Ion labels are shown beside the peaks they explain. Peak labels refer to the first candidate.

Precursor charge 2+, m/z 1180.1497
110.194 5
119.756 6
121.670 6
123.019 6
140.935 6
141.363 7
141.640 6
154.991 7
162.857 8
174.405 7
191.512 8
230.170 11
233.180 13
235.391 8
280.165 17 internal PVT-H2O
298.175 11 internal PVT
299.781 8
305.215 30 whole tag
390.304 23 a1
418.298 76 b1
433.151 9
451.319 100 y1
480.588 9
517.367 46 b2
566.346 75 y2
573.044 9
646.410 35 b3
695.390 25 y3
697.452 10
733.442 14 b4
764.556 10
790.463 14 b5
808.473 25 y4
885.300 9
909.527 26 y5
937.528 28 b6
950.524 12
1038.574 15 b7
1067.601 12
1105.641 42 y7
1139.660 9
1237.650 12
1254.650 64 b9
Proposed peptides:
* (+304.21)-LVESGFTTDPVTIEN(+0.98)K(+304.21) (prob. 99%)
Formula: C93[13C]14H173N19[15N]4O35
Calculated mass: 2358.2816 Da
Precursor error: +1.4 ppm
Explained intensity: 76%
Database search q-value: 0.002
Source protein: Immunoglobulin heavy constant mu (Ighm, P01872)
Location: 155-170
Precursor neutral mass: 2358.285 Da
Order not shown by the fragments: T8-D9, P10-V11

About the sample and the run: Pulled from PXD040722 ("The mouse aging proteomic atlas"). The origin of the sample is Mus musculus. Sample conditions: strain: C57BL/6J; genotype: wild type; mixed in run: ages 6, 15, 24 and 30 months. Protein digestion was performed with trypsin. The measurements were made on Orbitrap Fusion Lumos.